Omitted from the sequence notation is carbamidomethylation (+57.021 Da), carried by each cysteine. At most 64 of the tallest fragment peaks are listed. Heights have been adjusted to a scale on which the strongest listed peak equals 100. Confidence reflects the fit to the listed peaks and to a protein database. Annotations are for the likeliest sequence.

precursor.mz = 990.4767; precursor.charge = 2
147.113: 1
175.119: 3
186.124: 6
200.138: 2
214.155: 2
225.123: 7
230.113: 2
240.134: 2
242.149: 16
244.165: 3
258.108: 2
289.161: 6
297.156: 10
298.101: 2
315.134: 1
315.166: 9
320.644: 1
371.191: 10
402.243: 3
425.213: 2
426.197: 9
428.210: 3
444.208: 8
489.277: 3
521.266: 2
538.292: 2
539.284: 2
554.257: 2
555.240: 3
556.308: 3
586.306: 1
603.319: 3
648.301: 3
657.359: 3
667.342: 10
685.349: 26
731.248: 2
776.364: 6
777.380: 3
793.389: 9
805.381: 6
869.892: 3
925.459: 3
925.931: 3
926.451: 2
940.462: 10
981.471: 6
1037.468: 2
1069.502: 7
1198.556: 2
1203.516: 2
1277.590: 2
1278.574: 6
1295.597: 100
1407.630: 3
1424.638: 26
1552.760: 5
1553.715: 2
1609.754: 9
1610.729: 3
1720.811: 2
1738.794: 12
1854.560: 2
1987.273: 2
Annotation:
ion	m/z
y1 +R	175.119
y3 +GG	289.161
y4 +L	402.243
y5 +S	489.277
y6 +N	603.319
y7 +W(kyn)	793.389
y8 +F	940.462
y9 +E	1069.502
y10 +E	1198.556
y11 +P	1295.597
y11^2	648.301
y12 +E	1424.638
y14 +GK	1609.754
y14^2	805.381
y15 +E	1738.794
b2 +IQ	242.149
b3 +E	371.191
b4 +G	428.210
b5 +K	556.308
b6 +E	685.349
y7-NH3	776.364
y11-H2O	1277.590
y11-NH3	1278.574
b2-NH3	225.123
b5-H2O	538.292
b5-NH3	539.284
b6-H2O	667.342
a2	214.155
p-H2O^2	981.471
internal GK	186.124
internal QE-CO	230.113
internal QE	258.108
internal EGK-H2O	297.156
internal EGK	315.166
internal EGKE	444.208
Plausible peptides:
#1 IQEGKEPEEFW(kyn)NSLGGR (fairly confident)
Chemical formula: C86H130N24O30; Error: +0.2 ppm; Explained intensity: 82%; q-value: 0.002; Source protein: Scinderin (Scin, Q60604); Organism: Mus musculus; Residues whose order the peaks leave open: I1-Q2

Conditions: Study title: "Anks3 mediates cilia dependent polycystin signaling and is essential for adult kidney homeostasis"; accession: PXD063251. Source organism: Mus musculus. Experimental condition: strain: Pkd1 flox/flox; Pax8rtTA; TetOCre; material: primary kidney cell culture; extract: anti-Anks3 immunoprecipitate, 75 kDa gel band. The proteins had been digested by trypsin. The measurements were made on Q Exactive Plus.